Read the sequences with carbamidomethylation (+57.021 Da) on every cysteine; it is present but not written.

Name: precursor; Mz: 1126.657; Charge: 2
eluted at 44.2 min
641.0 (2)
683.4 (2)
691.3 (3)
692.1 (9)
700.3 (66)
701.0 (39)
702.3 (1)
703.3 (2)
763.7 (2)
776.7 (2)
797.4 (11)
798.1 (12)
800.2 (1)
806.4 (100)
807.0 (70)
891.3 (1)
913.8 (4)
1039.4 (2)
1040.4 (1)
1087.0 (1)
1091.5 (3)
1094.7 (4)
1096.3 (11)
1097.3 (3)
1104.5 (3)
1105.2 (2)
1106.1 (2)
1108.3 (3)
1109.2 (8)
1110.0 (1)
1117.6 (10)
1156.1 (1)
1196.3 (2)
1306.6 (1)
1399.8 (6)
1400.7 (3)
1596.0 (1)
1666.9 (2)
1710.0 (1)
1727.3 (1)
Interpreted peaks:
691.3,y13-18(2+)
700.3,y13(2+)
701.0,y7
797.4,y15-18(2+)
806.4,y15(2+)
913.8,y17(2+)
1091.5,y20(2+)
1096.3,y11
1097.3,y11 M+1
1117.6,parent-18(2+)
1399.8,y13
1400.7,y13 M+1
Interpretation: ALLEVDPDFRGPLKAAGLLTR - 90%
Molecular formula: C102H170N28O29 | Theoretical neutral mass: 2251.2689 Da | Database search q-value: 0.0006 | Protein: Small ribosomal subunit protein uS9 (rpsI, A0A2T5IHG6) | Protein positions: 86-106 | Taxon: Trichococcus patagoniensis | Precursor neutral mass: 2251.299 Da | Order taken from the database: L2-E4, V5-D6, P7-D8, F9-R10, G11-K14, A15-R21

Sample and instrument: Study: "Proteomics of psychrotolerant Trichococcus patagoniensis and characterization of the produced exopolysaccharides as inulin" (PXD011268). The sample material stems from Trichococcus patagoniensis. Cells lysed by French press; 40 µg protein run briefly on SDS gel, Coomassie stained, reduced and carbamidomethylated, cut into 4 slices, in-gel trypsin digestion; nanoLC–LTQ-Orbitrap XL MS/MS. Sample conditions: strain: DSM 18806T; material: cells; treatment: growth at 0 °C; extract: French press lysate, in-gel tryptic digest; fraction: gel slice d. Protein cleavage by trypsin. The fragments were produced by CID. Fragments were measured at unit resolution, so match them within 0.5 m/z.